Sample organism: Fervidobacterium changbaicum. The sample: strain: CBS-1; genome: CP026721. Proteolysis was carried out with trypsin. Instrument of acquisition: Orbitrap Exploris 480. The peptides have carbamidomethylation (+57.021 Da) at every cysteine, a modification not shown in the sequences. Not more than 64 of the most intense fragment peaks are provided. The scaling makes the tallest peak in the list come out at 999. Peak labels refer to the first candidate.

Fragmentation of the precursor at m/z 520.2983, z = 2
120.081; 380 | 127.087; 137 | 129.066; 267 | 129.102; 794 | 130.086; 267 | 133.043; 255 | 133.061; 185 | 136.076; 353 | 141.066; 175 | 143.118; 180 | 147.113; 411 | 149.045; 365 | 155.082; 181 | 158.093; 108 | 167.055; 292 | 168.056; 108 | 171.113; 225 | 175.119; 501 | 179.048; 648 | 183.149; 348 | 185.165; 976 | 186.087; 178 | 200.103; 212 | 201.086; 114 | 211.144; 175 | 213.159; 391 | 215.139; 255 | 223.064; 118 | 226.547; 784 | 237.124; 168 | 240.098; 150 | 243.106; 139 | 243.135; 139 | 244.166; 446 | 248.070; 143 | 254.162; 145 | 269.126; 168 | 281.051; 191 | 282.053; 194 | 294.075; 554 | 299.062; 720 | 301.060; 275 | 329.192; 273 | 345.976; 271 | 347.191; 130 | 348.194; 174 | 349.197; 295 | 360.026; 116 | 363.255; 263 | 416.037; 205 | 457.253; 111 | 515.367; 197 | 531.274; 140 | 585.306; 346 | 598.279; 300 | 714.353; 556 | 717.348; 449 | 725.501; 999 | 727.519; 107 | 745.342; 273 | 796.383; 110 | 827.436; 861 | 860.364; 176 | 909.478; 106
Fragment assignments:
mz,ion
175.119,y1 +R
329.192,y3 +PG
457.253,y4 +Q
585.306,y5 +Q
714.353,y6 +E
827.436,y7 +I
213.159,b2 +LV
158.093,y1-NH3
909.478,y8-NH3
185.165,a2
Peptide call: LVIEQQPGR
Probability correct: 0.99
Close rivals: none
Monoisotopic mass: 1038.5822 Da | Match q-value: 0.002 | Measured neutral mass: 1038.582 Da | Termini: one end was not made by the enzyme | Stretches of unproven order: L1-V2, P7-G8